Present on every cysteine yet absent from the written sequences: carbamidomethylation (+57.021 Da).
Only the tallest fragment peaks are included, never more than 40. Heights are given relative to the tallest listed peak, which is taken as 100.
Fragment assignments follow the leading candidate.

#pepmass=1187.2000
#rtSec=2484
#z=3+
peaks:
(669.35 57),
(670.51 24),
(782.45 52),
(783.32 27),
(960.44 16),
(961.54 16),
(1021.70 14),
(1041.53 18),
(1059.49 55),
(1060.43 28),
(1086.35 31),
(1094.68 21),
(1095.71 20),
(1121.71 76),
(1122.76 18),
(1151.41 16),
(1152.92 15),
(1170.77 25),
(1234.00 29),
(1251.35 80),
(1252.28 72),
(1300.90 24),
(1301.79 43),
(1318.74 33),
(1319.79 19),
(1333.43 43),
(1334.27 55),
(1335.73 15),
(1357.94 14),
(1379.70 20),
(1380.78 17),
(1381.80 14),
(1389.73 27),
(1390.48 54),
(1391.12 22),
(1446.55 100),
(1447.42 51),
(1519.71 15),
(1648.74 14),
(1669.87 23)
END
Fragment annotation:
b(27)++: 1446.55
y(23)++: 1251.35
y(21)++: 1121.71
y(6): 669.35
b(10): 1059.49
y(7): 782.45
b(25)++: 1333.43
b(12): 1318.74
y(20)++: 1086.35
b(23)++: 1234.00
b(10) isotope: 1060.43
y(7) isotope: 783.32
b(13) or b(26)++: 1389.73
y(6) isotope: 670.51
y(24)++: 1300.90
b(31)-H2O++: 1669.87
y(10): 1094.68
y(13): 1379.70
b(12) isotope: 1319.79
b(19)++ or b(10)-H2O: 1041.53
y(13) isotope: 1380.78
b(9): 960.44
y(19)++: 1021.70
Likeliest peptide: IGSSEDEEIVCVAENDSCSVDAVQALLGCTFGK - 90%
Modifications: only the fixed ones
Matched intensity: 64%
Bonds covered: 10 of 32
Order not fixed by the main ion series: I1-I9, C11-V12, N15-V20, D21-V23, Q24-A25, G28-K33

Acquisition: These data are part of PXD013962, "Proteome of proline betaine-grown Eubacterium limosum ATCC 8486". The sample derives from Eubacterium limosum. Sample conditions: strain: ATCC 8486; material: cells; medium: defined medium with 50 mM proline betaine; treatment: growth substrate proline betaine. Protein cleavage by trypsin. Acquisition was done on Orbitrap Fusion. Low-resolution MS/MS; allow 0.5 m/z on fragment masses.